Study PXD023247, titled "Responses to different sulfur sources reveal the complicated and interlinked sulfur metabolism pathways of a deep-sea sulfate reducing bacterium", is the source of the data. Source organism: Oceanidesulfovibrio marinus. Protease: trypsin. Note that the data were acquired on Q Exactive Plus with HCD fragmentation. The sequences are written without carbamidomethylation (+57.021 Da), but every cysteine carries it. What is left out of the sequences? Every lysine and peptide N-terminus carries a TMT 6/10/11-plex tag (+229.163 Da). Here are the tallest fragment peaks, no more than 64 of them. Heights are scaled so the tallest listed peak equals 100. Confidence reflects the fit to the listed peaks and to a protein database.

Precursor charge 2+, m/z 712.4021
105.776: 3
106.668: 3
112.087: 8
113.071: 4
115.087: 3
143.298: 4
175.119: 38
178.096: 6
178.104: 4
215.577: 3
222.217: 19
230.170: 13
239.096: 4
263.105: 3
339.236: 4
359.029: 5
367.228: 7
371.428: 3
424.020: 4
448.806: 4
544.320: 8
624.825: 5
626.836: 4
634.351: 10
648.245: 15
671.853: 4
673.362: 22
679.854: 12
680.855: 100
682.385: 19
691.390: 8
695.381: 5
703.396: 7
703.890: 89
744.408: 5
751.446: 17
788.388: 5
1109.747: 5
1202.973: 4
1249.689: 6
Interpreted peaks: R-NH3 immonium (112.087); y1 (175.119); whole tag (230.170); a1 (339.236); b1 (367.228); y4 (544.320); y5 (673.362); prec-H2O(2+) (703.396); prec-NH3(2+) (703.890); b4 (751.446); y6 (788.388); b8 (1249.689)
Best match: HIRDELQQR (secure, 98%)
Molecular formula: C57[13C]4H103N20[15N]O18
Bonds covered: 5 of 8
Protein match: Epoxyqueuosine reductase (DQK91_09475, A0A6P1ZHM7)
Residues: 6-14
Protein's organism: Oceanidesulfovibrio marinus
Precursor neutral mass: 1422.790 Da
Stretches of unproven order: I2-R3, L6-Q8